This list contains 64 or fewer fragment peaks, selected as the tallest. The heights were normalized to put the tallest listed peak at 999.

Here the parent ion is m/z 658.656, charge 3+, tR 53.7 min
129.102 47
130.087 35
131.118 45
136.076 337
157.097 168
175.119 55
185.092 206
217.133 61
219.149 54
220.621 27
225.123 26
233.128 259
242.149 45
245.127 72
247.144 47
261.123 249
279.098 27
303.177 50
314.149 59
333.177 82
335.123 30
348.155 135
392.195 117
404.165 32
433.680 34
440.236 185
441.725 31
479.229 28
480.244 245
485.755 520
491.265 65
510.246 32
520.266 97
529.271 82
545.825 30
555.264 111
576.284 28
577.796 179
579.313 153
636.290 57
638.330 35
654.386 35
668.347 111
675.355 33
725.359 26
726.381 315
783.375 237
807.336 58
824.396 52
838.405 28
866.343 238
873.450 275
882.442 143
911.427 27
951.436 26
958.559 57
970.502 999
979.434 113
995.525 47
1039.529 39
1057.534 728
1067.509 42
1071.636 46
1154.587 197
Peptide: LQQELDDLLVDLDHQR + an aluminium ion in place of three protons (+23.958 Da) (site open), fairly high, 90%
From protein: Myosin-9 (Myh9, Q8VDD5) | Species: Mus musculus
Ions assigned: y1 = 175.119, y3++ = 220.621, b2-NH3 = 225.123, b2 = 242.149, y2 = 303.177, y6++ = 392.195, y3 = 440.236, y7++ = 441.725, y4 = 555.264, b5 = 636.290, y5 = 668.347, y12++ = 726.381, y6 = 783.375, b7 = 866.343, y7 = 882.442, a8 = 951.436, b8 = 979.434, y8 = 995.525

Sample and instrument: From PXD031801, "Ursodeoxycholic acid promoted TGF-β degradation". Biological source: Mus musculus. The protease used was trypsin. The fragmentation method was HCD, and the measurements were made on Orbitrap Fusion Lumos.